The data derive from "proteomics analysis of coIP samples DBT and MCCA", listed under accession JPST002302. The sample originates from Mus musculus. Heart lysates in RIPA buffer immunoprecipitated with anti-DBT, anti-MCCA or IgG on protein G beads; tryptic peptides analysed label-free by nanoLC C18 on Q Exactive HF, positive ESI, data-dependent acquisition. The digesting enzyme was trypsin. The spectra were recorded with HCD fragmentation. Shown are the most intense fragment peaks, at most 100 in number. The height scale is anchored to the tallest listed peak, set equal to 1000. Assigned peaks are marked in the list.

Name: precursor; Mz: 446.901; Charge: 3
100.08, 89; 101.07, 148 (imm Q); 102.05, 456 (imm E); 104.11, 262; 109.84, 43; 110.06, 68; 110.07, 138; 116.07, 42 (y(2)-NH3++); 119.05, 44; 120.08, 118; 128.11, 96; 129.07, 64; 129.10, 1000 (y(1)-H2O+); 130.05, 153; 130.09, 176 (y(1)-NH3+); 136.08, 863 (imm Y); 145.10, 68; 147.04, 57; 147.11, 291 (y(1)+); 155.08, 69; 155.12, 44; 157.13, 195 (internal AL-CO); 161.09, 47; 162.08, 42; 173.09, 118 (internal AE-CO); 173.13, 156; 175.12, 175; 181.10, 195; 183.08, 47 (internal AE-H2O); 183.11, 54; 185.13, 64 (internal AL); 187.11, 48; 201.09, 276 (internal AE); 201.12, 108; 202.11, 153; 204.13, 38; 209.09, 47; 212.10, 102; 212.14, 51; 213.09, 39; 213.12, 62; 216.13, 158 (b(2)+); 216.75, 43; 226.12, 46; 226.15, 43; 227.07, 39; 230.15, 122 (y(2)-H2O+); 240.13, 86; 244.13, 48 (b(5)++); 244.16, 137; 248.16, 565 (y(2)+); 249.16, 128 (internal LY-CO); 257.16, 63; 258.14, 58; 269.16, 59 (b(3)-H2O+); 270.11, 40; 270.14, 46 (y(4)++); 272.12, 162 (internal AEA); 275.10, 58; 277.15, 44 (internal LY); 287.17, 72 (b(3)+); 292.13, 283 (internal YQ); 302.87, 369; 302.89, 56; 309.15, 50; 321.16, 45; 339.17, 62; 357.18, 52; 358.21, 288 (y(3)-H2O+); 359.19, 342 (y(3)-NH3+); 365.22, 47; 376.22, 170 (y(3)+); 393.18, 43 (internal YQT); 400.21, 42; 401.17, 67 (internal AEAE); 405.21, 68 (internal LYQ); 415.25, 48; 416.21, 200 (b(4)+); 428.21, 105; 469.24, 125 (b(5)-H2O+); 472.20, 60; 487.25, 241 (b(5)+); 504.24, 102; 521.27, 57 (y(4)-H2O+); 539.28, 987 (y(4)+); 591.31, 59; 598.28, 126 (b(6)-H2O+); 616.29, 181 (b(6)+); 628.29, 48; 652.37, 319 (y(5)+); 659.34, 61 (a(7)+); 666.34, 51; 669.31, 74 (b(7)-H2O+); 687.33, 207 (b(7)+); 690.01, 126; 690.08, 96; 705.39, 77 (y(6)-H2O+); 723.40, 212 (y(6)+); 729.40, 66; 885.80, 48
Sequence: SKAEAEALYQTK [very strong, 99%]
Modifications: none | Molecular formula: C58H95N15O21 | Bonds covered: 10 of 11 | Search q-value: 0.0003 | Order not shown by the fragments: S1-K2